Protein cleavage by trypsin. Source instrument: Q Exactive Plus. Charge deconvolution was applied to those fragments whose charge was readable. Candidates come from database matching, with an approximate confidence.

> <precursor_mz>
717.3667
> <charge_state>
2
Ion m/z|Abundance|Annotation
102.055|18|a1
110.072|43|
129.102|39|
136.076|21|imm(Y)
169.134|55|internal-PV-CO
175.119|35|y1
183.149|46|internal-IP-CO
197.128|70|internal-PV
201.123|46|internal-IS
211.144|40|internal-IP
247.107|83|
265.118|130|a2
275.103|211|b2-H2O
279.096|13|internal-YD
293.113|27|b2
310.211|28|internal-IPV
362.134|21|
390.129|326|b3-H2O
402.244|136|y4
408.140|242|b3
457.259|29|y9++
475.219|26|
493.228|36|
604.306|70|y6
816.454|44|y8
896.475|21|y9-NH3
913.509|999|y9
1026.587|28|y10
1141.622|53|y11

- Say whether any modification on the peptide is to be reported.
  No.

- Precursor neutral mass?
  1432.719 Da, i.e. (m/z − 1.00728) × 2.

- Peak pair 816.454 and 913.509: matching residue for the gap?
  Gap 97.055: proline (P), residue mass 97.053.

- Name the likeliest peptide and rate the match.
  EYDIPVISDGGIR, probability 0.99

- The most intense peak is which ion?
  mz=913.509; ion=y9; description=the last 9 residues (PVISDGGIR), charge 1+

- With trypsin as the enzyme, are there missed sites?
  Missed cleavages: none.

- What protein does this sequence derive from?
  Inosine-5'-monophosphate dehydrogenase (guaB, A0A060HU17), residues 326 to 338.

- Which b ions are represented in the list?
  b2 and b3.